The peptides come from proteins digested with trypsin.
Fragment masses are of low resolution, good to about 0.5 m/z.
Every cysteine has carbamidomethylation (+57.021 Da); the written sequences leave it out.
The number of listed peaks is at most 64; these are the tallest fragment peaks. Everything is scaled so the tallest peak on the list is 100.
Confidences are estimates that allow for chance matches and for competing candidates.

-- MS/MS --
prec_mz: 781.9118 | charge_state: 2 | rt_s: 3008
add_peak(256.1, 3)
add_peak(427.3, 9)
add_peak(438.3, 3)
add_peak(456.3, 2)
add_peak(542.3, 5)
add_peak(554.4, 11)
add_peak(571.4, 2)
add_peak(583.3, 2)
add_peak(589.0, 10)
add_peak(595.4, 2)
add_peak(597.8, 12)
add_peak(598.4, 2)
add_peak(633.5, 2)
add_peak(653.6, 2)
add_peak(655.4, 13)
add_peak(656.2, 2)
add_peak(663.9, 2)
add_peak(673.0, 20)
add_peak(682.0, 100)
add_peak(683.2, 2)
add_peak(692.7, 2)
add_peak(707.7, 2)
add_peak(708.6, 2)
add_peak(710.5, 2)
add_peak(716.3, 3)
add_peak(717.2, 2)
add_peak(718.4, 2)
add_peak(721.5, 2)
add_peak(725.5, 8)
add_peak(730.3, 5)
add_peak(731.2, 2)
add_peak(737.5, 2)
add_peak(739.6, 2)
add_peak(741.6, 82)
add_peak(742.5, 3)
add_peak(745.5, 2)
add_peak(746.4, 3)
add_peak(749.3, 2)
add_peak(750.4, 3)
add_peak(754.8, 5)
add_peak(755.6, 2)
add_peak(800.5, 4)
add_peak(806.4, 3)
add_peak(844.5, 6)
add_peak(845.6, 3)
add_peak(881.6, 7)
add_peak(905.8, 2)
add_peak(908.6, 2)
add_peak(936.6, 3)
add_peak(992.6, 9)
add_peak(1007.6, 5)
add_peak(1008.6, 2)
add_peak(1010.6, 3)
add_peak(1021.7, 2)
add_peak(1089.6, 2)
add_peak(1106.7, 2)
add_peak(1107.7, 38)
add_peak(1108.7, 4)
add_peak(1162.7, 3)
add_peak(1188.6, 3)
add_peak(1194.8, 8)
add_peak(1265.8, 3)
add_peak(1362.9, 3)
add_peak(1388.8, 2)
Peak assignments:
  427.3 y3+ +HDR
  542.3 y4+ +D
  655.4 y5+ +L
  881.6 y7+ +LI
  1010.6 y8+ +E
  1107.7 y9+ +P
  554.4 y9++
  1194.8 y10+ +S
  597.8 y10++
  1265.8 y11+ +A
  633.5 y11++
  1362.9 y12+ +P
  682.0 y12++
  725.5 y13++ +S
  456.3 b5+
  908.6 b9+
  1021.7 b10+ +L
  1388.8 b13+ +DHD
  750.4 y6-H2O+
  992.6 y8-H2O+
  1089.6 y9-H2O+
  589.0 y10-H2O++
  673.0 y12-H2O++
  438.3 b5-H2O+
Best hit: LSPASPELILDHDR (99%)
Mods: none
Chemical formula: C68H111N19O23
Theoretical neutral mass: 1561.8100 Da
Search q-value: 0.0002
Order not fixed by the main ion series: H12-D13